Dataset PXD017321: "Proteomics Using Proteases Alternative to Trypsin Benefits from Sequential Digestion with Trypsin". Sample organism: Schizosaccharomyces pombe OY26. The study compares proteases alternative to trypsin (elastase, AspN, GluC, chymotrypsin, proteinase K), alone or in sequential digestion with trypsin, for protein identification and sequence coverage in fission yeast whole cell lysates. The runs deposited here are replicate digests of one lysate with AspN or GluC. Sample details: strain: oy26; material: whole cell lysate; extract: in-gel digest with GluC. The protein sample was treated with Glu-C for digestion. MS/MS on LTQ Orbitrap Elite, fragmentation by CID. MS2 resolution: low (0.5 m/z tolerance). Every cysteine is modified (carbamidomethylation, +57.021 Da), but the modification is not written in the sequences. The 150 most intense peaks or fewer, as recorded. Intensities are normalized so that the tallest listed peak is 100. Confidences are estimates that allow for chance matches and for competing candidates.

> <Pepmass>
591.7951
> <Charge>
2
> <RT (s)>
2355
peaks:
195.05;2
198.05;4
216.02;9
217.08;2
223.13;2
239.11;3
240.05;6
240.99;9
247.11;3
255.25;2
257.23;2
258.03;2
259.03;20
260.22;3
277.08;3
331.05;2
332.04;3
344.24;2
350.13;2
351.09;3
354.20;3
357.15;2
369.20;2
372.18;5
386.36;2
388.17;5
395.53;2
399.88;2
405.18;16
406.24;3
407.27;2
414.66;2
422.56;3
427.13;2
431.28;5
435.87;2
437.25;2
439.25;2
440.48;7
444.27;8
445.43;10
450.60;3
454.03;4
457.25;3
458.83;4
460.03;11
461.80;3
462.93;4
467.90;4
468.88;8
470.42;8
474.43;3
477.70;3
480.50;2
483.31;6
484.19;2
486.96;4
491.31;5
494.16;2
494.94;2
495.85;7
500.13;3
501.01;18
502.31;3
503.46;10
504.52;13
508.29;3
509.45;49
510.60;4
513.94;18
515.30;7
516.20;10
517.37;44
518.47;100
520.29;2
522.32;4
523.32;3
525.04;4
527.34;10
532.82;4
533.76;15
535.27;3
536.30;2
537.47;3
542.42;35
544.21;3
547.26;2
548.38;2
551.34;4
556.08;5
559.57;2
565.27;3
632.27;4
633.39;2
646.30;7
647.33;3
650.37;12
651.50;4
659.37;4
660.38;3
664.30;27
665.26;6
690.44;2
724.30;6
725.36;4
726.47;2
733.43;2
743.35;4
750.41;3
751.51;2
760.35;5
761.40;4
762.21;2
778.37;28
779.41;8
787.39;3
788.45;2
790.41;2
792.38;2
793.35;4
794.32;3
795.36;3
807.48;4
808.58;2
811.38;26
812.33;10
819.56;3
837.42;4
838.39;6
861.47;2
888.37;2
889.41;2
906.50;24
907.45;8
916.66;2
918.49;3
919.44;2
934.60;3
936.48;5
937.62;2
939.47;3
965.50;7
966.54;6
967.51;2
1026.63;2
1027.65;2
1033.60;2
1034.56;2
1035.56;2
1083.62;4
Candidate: VGSKFMQKEE
Probability: 99%
Mods: none | Source protein: Putative alpha,alpha-trehalose-phosphate synthase [UDP-forming] 106 kDa subunit (SPAC2E11.16c, O14081) | Residues: 27-36 | Organism: Schizosaccharomyces pombe
Labelled peaks: 518.47 = b9++; 509.45 = b9-H2O++; 542.42 = y9++; 778.37 = b7; 664.30 = y5; 811.38 = y6; 906.50 = b8; 259.03 = y2-H2O; 513.94 = y8++; 405.18 = y3; 650.37 = b6; 812.33 = y6 isotope; 516.20 = y4-NH3; 216.02 = a3; 907.45 = b8 isotope; 779.41 = b7 isotope; 646.30 = y5-H2O; 515.30 = y4-H2O; 665.26 = y5 isotope; 388.17 = y3-NH3; 760.35 = b7-H2O; 372.18 = b4; 1083.62 = y9; 793.35 = y6-H2O; 651.50 = b6 isotope; 354.20 = b4-H2O; 277.08 = y2; 502.31 = b5-NH3; 939.47 = y7; 344.24 = a4; 1035.56 = b9